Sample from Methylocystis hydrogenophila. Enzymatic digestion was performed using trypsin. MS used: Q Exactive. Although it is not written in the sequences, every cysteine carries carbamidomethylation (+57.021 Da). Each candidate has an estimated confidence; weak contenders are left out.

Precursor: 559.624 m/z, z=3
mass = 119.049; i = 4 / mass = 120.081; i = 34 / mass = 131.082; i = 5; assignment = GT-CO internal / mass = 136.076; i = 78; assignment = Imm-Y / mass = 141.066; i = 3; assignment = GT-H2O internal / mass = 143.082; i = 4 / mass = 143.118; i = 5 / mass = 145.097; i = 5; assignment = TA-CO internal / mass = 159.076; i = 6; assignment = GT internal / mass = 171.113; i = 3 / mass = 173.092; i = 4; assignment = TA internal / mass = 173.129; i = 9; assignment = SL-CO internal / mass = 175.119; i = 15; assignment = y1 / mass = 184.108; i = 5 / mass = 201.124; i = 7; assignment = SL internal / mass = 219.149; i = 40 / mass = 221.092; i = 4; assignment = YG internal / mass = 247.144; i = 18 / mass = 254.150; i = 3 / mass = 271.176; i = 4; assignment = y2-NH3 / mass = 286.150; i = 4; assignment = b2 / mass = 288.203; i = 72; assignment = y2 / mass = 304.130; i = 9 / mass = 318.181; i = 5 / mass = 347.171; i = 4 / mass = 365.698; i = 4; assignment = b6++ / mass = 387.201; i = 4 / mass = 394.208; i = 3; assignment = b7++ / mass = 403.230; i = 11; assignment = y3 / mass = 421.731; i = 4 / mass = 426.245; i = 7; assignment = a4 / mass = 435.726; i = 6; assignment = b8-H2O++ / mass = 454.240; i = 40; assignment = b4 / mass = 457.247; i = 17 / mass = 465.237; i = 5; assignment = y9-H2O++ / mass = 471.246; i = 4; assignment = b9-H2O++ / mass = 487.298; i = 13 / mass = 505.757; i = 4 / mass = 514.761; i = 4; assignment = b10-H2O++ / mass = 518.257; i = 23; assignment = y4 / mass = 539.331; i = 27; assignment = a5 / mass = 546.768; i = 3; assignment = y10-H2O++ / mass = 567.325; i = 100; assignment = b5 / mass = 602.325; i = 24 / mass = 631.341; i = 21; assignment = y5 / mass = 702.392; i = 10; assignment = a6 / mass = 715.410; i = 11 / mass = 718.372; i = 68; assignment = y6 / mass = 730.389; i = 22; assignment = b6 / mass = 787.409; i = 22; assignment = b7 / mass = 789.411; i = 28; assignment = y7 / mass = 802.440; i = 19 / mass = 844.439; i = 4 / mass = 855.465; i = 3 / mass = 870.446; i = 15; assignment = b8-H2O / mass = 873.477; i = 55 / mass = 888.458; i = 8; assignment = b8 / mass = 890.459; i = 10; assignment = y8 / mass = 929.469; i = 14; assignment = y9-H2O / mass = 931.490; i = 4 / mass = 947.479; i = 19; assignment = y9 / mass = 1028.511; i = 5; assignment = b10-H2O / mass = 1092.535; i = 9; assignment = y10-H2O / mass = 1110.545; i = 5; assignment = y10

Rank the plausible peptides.
REPAIYGTASLDDIR
P(correct): 99%
Also possible: none in contention

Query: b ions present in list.
b2, b4, b5, b6, b7 and b8.

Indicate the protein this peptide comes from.
3-dehydroquinate dehydratase (aroQ, A0A3G8M247, Methylocystis rosea), residues 18 to 32.

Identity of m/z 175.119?
Assignment for m/z 175.119: y1, i.e. the last residue (R), charge 1+.